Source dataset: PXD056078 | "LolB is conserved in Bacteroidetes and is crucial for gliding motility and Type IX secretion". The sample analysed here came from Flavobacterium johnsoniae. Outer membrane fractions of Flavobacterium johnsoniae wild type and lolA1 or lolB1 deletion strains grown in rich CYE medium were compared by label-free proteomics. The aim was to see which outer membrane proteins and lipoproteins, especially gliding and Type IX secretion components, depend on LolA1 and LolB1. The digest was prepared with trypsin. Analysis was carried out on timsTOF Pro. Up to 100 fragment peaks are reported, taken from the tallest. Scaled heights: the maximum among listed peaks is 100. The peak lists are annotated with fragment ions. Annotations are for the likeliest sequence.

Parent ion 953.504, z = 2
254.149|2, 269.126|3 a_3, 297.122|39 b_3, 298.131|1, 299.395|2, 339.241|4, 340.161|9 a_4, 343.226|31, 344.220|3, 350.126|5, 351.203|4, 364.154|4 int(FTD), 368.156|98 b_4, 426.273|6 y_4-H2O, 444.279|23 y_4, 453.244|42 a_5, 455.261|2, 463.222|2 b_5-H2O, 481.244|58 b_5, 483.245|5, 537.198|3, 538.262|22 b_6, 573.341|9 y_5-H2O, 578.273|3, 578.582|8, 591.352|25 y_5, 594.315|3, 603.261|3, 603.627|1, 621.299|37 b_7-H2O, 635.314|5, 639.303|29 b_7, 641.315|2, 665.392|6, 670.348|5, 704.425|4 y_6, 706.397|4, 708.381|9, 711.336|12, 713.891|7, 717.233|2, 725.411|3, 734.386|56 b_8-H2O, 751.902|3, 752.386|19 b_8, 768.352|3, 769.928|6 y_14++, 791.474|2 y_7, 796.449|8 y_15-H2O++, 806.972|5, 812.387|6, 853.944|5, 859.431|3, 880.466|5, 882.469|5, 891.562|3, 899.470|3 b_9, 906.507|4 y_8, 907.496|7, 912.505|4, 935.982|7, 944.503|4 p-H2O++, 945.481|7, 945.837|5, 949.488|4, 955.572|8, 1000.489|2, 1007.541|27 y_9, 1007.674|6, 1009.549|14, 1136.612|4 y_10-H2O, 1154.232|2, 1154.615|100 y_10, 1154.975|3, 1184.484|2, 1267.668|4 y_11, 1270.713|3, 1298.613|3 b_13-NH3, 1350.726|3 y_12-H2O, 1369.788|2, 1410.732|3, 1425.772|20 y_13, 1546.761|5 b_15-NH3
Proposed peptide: (-17.03)-QNAAIGTIFTDSIFTPVK [0.99]
Elemental formula: C88H136N20O27; Theoretical neutral mass: 1904.9884 Da; Share of listed intensity explained: 73%; Protein match: DNA-directed RNA polymerase subunit alpha (rpoA, A0A1J7BX58); Location: 161-178; Taxon: Flavobacterium johnsoniae; Precursor neutral mass: 1904.993 Da